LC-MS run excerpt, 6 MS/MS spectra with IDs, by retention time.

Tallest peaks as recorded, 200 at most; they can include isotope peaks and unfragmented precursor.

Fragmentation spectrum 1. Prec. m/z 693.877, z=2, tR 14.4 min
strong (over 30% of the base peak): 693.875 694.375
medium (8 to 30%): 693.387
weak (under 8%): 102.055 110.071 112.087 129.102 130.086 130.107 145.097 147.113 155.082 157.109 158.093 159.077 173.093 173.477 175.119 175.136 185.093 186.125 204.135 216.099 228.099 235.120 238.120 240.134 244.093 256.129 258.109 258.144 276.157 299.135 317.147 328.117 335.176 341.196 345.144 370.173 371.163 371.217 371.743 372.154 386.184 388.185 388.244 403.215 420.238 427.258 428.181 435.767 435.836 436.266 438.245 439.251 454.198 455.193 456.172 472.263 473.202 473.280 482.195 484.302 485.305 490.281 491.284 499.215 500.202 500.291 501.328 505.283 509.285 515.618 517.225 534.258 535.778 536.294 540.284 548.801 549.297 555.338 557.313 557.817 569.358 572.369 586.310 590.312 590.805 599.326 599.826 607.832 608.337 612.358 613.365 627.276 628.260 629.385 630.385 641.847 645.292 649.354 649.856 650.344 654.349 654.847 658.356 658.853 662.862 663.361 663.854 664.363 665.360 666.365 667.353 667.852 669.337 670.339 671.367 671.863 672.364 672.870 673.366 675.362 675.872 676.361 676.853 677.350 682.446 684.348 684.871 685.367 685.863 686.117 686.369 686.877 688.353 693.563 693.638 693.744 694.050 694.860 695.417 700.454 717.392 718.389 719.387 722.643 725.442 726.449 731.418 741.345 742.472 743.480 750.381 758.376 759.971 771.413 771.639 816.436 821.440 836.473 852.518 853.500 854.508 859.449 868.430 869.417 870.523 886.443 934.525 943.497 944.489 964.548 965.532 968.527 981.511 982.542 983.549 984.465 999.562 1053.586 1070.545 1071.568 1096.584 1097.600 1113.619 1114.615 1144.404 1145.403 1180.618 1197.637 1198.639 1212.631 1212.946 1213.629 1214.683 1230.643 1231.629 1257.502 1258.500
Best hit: ATTNEQLGALGRR - 99%
Molecular formula: C56H99N21O20
Monoisotopic mass: 1385.7375 Da
Matched intensity: 80%
Precursor neutral mass: 1385.739 Da
Peak assignments: 102.055 immonium E, 112.087 immonium R-NH3, 145.097 a(2), 155.082 b(2)-H2O, 157.109 y(1)-H2O, 158.093 y(1)-NH3, 173.093 b(2), 175.119 y(1), 216.099 TN internal, 244.093 NE internal, 256.129 b(3)-H2O, 258.109 EQ internal, 299.135 TTN-H2O internal, 317.147 TTN internal, 345.144 TNE internal, 370.173 b(4)-H2O, 371.163 b(4)-NH3, 371.217 y(3)-NH3, 371.743 y(7)(2+), 372.154 NEQ internal, 388.185 b(4), 388.244 y(3), 427.258 y(8)-NH3(2+), 435.767 y(8)(2+), 436.266 y(8)(2+) 13C, 473.202 TNEQ internal, 484.302 y(4)-NH3, 485.305 y(4)-NH3 13C, 491.284 y(9)-H2O(2+), 499.215 b(5)-H2O, 500.202 b(5)-NH3, 500.291 y(9)(2+), 501.328 y(4), 517.225 b(5), 548.801 y(10)-NH3(2+), 555.338 y(5)-NH3, 557.313 y(10)(2+), 557.817 y(10)(2+) 13C, 572.369 y(5), 599.326 y(11)-NH3(2+), 599.826 y(11)-NH3(2+) 13C, 607.832 y(11)(2+), 608.337 y(11)(2+) 13C, 612.358 y(6)-NH3, 613.365 y(6)-NH3 13C, 627.276 b(6)-H2O, 628.260 b(6)-NH3, 629.385 y(6), 630.385 y(6) 13C, 645.292 b(6), 649.354 y(12)-H2O(2+), 649.856 y(12)-NH3(2+), 658.356 y(12)(2+), 658.853 y(12)(2+) 13C, 684.871 p-H2O(2+), 685.367 p-NH3(2+), 685.863 p-NH3(2+) 13C, 686.369 p-NH3(2+) 13C2, 693.875 p(2+), 694.375 p(2+) 13C, 725.442 y(7)-NH3, 726.449 y(7)-NH3 13C, 741.345 b(7)-NH3, 742.472 y(7), 743.480 y(7) 13C, 758.376 b(7), 853.500 y(8)-NH3, 854.508 y(8)-NH3 13C, 868.430 b(9)-H2O, 869.417 b(9)-NH3, 870.523 y(8), 886.443 b(9), 981.511 b(10)-H2O, 982.542 y(9)-NH3, 983.549 y(9)-NH3 13C, 999.562 y(9), 1096.584 y(10)-NH3, 1113.619 y(10), 1114.615 y(10) 13C, 1197.637 y(11)-NH3, 1198.639 y(11)-NH3 13C, 1212.631 b(12), 1213.629 b(12) 13C, 1214.683 y(11)

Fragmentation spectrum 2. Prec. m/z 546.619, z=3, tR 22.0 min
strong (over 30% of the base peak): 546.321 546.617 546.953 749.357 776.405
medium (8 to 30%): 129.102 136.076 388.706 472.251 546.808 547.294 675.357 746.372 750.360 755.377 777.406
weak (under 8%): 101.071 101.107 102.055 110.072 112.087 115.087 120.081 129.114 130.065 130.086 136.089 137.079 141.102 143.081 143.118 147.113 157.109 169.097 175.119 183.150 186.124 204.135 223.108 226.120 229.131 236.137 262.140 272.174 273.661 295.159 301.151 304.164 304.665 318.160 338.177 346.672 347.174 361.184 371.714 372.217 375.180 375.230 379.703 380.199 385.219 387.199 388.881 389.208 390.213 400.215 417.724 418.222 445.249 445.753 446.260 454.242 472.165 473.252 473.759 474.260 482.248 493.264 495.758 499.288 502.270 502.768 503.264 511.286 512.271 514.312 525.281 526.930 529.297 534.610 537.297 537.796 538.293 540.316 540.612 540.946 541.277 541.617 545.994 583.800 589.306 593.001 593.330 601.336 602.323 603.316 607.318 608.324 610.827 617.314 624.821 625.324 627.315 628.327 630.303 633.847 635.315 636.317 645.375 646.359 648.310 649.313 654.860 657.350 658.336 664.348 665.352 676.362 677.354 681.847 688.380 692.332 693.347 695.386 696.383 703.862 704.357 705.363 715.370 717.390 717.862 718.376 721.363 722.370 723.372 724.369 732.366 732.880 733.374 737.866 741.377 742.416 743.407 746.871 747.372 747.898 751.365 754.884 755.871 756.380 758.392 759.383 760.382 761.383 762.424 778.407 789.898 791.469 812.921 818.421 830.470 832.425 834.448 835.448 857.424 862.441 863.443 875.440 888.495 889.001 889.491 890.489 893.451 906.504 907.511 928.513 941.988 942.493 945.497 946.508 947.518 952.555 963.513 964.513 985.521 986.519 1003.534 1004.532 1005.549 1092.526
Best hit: RIDSYGGITERWGK - 99%
Molecular formula: C72H112N22O22
Monoisotopic mass: 1636.8322 Da
Matched intensity: 65%
Precursor neutral mass: 1636.835 Da
Peak assignments: 101.107 immonium K, 102.055 immonium E, 112.087 immonium R-NH3, 129.102 y(1)-H2O, 129.114 a(1), 130.086 y(1)-NH3, 136.076 immonium Y, 137.079 immonium Y 13C, 147.113 y(1), 186.124 y(2)-H2O, 204.135 y(2), 273.661 y(4)(2+), 318.160 b(5)(2+), 346.672 b(6)(2+), 347.174 b(6)(2+) 13C, 375.180 b(7)(2+), 379.703 y(6)-H2O(2+), 385.219 b(3), 387.199 TER internal, 388.706 y(6)(2+), 389.208 y(6)(2+) 13C, 445.249 y(7)(2+), 445.753 y(7)(2+) 13C, 454.242 b(4)-H2O, 472.251 b(4), 473.252 b(4) 13C, 473.759 y(8)(2+), 474.260 y(8)(2+) 13C, 482.248 b(9)(2+), 493.264 y(9)-H2O(2+), 502.270 y(9)(2+), 502.768 y(9)(2+) 13C, 540.612 p-H2O(3+), 540.946 p-NH3(3+), 541.277 p-NH3(3+) 13C, 546.617 p(3+), 546.953 p(3+) 13C, 583.800 y(10)(2+), 607.318 a(5), 608.324 a(5) 13C, 624.821 b(11)(2+), 625.324 b(11)(2+) 13C, 627.315 y(11)(2+), 635.315 b(5), 636.317 b(5) 13C, 657.350 y(5)-H2O, 658.336 y(5)-NH3, 675.357 y(5), 676.362 y(5) 13C, 692.332 b(6), 717.862 b(12)(2+), 721.363 a(7), 722.370 a(7) 13C, 723.372 a(7) 13C2, 732.366 y(13)-H2O(2+), 737.866 b(13)-NH3(2+), 741.377 y(13)(2+), 746.372 b(13)(2+), 746.871 b(13)(2+) 13C, 747.372 b(13)(2+) 13C2, 749.357 b(7), 750.360 b(7) 13C, 751.365 b(7) 13C2, 758.392 y(6)-H2O, 759.383 y(6)-NH3, 760.382 y(6)-NH3 13C, 776.405 y(6), 777.406 y(6) 13C, 778.407 y(6) 13C2, 834.448 a(8), 835.448 a(8) 13C, 862.441 b(8), 863.443 b(8) 13C, 889.491 y(7), 890.489 y(7) 13C, 946.508 y(8), 947.518 y(8) 13C, 985.521 y(9)-H2O, 986.519 y(9)-H2O 13C, 1003.534 y(9), 1004.532 y(9) 13C, 1092.526 b(10)

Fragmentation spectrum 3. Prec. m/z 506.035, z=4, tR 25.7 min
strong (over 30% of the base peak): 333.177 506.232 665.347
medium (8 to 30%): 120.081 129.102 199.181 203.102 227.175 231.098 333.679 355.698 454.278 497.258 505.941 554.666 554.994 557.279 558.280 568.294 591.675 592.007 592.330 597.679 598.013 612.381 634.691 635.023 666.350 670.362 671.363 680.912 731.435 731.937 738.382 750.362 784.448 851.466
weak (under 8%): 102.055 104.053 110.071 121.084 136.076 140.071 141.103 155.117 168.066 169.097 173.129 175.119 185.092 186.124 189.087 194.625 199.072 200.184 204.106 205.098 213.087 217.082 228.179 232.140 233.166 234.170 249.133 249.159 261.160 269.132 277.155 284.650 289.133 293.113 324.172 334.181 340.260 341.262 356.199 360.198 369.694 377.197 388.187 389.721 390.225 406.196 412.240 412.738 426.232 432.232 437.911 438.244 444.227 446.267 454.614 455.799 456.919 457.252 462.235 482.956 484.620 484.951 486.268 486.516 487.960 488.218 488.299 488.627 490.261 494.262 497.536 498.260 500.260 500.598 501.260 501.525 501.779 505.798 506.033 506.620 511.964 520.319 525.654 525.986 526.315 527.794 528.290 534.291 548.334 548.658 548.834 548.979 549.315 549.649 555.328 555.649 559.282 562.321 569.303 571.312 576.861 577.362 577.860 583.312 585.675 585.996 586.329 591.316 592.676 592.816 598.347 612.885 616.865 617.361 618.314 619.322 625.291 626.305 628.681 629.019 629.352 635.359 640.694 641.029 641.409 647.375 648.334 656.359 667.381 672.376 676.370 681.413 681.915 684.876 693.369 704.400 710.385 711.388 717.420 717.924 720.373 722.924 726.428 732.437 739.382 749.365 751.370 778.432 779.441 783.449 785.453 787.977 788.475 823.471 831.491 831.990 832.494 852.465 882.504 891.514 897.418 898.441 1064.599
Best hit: TEESLTHAIERIPQLRK - 99%
Molecular formula: C87H149N27O28
Monoisotopic mass: 2020.1065 Da
Matched intensity: 23%
Precursor neutral mass: 2020.111 Da
Peak assignments: 102.055 immonium E, 110.071 immonium H, 129.102 y(1)-H2O, 203.102 a(2), 204.106 a(2) 13C, 213.087 b(2)-H2O, 231.098 b(2), 454.278 y(11)(3+), 454.614 y(11)(3+) 13C, 455.799 y(7)(2+), 487.960 y(12)(3+), 501.525 p-H2O(4+), 501.779 p-NH3(4+), 506.033 p(4+), 520.319 y(8)(2+), 525.654 y(13)(3+), 525.986 y(13)(3+) 13C, 526.315 y(13)(3+) 13C2, 554.666 y(14)(3+), 576.861 y(9)(2+), 577.362 y(9)(2+) 13C, 577.860 y(9)(2+) 13C2, 597.679 y(15)(3+), 598.013 y(15)(3+) 13C, 598.347 y(15)(3+) 13C2, 612.381 y(10)(2+), 612.885 y(10)(2+) 13C, 640.694 y(16)(3+), 641.029 y(16)(3+) 13C, 641.409 y(5), 680.912 y(11)(2+), 681.413 y(11)(2+) 13C, 681.915 y(11)(2+) 13C2, 722.924 y(12)-NH3(2+), 731.435 y(12)(2+), 731.937 y(12)(2+) 13C, 732.437 y(12)(2+) 13C2, 787.977 y(13)(2+), 788.475 y(13)(2+) 13C, 831.491 y(14)(2+), 831.990 y(14)(2+) 13C, 832.494 y(14)(2+) 13C2

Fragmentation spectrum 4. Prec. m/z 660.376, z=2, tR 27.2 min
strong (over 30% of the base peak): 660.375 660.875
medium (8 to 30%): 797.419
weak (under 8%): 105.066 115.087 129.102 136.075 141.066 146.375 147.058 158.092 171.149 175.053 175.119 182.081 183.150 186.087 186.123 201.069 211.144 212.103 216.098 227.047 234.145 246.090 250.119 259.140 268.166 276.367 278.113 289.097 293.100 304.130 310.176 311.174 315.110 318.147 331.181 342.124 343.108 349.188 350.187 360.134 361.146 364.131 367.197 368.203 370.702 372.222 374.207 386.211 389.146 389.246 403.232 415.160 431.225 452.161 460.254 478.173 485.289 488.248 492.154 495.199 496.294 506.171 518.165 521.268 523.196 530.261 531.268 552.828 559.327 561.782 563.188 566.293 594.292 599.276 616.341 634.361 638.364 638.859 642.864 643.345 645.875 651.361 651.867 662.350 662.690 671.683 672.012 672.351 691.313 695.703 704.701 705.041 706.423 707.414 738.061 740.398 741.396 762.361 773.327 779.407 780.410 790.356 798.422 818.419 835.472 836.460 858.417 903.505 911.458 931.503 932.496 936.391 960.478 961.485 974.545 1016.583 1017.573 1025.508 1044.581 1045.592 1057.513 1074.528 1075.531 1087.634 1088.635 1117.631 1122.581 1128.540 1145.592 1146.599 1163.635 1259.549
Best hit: SQLREFGLLTR - 90%
Molecular formula: C58H98N18O17
Monoisotopic mass: 1318.7357 Da
Matched intensity: 55%
Precursor neutral mass: 1318.737 Da
Peak assignments: 158.092 y(1)-NH3, 175.119 y(1), 216.098 b(2), 259.140 y(2)-NH3, 311.174 b(3)-H2O, 372.222 y(3)-NH3, 389.246 y(3), 485.289 b(4), 496.294 y(8)(2+), 552.828 y(9)(2+), 651.361 p-H2O(2+), 651.867 p-NH3(2+), 660.375 p(2+), 660.875 p(2+) 13C, 706.423 y(6), 818.419 b(7), 835.472 y(7), 903.505 a(8), 931.503 b(8), 974.545 y(8)-NH3, 1016.583 a(9), 1044.581 b(9), 1045.592 b(9) 13C, 1087.634 y(9)-NH3, 1088.635 y(9)-NH3 13C
Probably co-isolated: ACANYGPLYGKY, charge 2, m/z 660.31; its peaks: 175.053 b(2), 182.081 y(1), 246.090 b(3), 310.176 y(2), 360.134 b(4), 367.197 y(3), 523.196 b(5), 530.261 y(4), 643.345 y(5), 740.398 y(6), 790.356 b(8), 797.419 y(7), 960.478 y(8), 1074.528 y(9)

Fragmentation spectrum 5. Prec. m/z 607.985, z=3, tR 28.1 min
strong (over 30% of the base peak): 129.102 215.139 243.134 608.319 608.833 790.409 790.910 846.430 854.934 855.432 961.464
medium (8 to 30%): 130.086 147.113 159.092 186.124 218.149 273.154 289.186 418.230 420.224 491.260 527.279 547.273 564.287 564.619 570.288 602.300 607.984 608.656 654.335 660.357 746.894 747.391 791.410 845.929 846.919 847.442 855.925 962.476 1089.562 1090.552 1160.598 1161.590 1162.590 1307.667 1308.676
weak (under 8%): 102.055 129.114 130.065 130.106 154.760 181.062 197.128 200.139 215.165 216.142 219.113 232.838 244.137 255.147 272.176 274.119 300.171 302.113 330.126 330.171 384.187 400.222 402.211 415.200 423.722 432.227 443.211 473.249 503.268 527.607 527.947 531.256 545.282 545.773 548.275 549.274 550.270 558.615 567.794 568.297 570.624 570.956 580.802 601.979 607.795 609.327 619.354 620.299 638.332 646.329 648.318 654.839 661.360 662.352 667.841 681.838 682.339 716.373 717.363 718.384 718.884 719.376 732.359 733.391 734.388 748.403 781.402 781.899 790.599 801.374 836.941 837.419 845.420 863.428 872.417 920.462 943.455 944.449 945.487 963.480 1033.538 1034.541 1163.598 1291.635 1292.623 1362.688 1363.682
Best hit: IESGKFAKDWLEEAAK - 99%
Molecular formula: C83H128N20O26
Monoisotopic mass: 1820.9309 Da
Matched intensity: 74%
Precursor neutral mass: 1820.933 Da
Peak assignments: 102.055 immonium E, 129.102 y(1)-H2O, 130.086 y(1)-NH3, 147.113 y(1), 159.092 immonium W, 186.124 GK internal, 200.139 y(2)-H2O, 215.139 a(2), 216.142 a(2) 13C, 218.149 y(2), 219.113 FA internal, 243.134 b(2), 244.137 b(2) 13C, 255.147 SGK-H2O internal, 272.176 WL-CO internal, 273.154 SGK internal, 274.119 DW-CO internal, 289.186 y(3), 300.171 WL internal, 302.113 DW internal, 330.171 b(3), 400.222 y(4)-H2O, 415.200 DWL internal, 418.230 y(4), 420.224 SGKF internal, 423.722 y(7)(2+), 443.211 LEEA internal, 527.279 y(14)(3+), 545.282 y(9)(2+), 547.273 y(5), 548.275 y(5) 13C, 570.288 y(15)(3+), 570.624 y(15)(3+) 13C, 570.956 y(15)(3+) 13C2, 580.802 y(10)(2+), 601.979 p-H2O(3+), 607.984 p(3+), 608.319 p(3+) 13C, 608.656 p(3+) 13C2, 654.335 y(11)(2+), 654.839 y(11)(2+) 13C, 660.357 y(6), 661.360 y(6) 13C, 662.352 b(6), 718.384 y(12)(2+), 718.884 y(12)(2+) 13C, 733.391 b(7), 746.894 y(13)(2+), 747.391 y(13)(2+) 13C, 781.402 y(14)-H2O(2+), 781.899 y(14)-NH3(2+), 790.409 y(14)(2+), 790.910 y(14)(2+) 13C, 791.410 y(14)(2+) 13C2, 845.929 y(15)-H2O(2+), 846.430 y(7), 854.934 y(15)(2+), 855.432 y(15)(2+) 13C, 943.455 y(8)-H2O, 961.464 y(8), 962.476 y(8) 13C, 963.480 y(8) 13C2, 1089.562 y(9), 1160.598 y(10), 1307.667 y(11), 1308.676 y(11) 13C

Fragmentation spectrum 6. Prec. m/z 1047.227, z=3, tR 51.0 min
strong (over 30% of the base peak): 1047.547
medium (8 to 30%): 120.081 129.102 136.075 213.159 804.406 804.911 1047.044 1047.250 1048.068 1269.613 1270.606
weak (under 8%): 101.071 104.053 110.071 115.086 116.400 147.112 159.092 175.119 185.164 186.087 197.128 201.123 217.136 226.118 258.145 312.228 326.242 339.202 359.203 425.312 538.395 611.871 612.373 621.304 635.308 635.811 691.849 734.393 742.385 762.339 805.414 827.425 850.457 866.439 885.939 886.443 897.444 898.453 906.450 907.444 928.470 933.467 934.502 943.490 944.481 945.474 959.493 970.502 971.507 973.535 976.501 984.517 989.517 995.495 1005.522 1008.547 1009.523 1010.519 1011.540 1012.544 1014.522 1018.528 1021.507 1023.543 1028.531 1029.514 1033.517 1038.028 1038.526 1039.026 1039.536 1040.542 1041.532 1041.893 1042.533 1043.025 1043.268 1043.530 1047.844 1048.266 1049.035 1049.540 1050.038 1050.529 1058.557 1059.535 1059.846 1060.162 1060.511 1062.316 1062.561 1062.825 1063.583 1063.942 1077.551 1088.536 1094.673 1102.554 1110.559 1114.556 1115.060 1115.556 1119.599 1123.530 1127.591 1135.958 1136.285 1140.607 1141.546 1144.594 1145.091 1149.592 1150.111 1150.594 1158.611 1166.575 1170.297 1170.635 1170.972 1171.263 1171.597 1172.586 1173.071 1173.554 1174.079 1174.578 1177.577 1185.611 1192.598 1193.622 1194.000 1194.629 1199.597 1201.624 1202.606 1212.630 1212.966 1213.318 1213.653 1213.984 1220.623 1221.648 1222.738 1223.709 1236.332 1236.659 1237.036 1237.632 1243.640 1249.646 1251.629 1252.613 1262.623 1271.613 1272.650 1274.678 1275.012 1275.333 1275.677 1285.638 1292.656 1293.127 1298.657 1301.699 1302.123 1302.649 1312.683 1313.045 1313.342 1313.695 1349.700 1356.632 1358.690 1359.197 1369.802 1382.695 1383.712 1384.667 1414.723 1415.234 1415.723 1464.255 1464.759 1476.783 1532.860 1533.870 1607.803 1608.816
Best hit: VLVLLEKGLEQFYPQLPSDIDRYFEK - 99%
Molecular formula: C148H227N33O42
Monoisotopic mass: 3138.6641 Da
Matched intensity: 29%
Precursor neutral mass: 3138.659 Da
Peak assignments: 101.071 immonium Q, 120.081 immonium F, 129.102 y(1)-H2O, 136.075 immonium Y, 147.112 y(1), 185.164 a(2), 213.159 b(2), 258.145 y(2)-H2O, 312.228 b(3), 326.242 LVL internal, 339.202 PQL internal, 425.312 b(4), 538.395 b(5), 611.871 b(11)(2+), 612.373 b(11)(2+) 13C, 635.308 y(10)(2+), 635.811 y(10)(2+) 13C, 691.849 y(11)(2+), 742.385 y(5), 804.406 y(13)(2+), 804.911 y(13)(2+) 13C, 805.414 y(13)(2+) 13C2, 885.939 y(14)(2+), 886.443 y(14)(2+) 13C, 943.490 y(23)(3+), 970.502 y(7), 1094.673 b(10), 1173.071 y(19)(2+), 1222.738 b(11), 1269.613 y(10), 1270.606 y(10) 13C, 1271.613 y(10) 13C2, 1293.127 y(21)-NH3(2+), 1369.802 b(12), 1382.695 y(11), 1414.723 y(23)(2+), 1415.234 y(23)(2+) 13C, 1464.255 y(24)(2+), 1464.759 y(24)(2+) 13C, 1532.860 b(13), 1533.870 b(13) 13C, 1607.803 y(13), 1608.816 y(13) 13C

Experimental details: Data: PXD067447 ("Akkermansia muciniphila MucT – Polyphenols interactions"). The sample under study is from Akkermansia muciniphila ATCC BAA-835. Protein cleavage by trypsin. The instrument was Orbitrap Exploris 480, and the fragmentation method was HCD.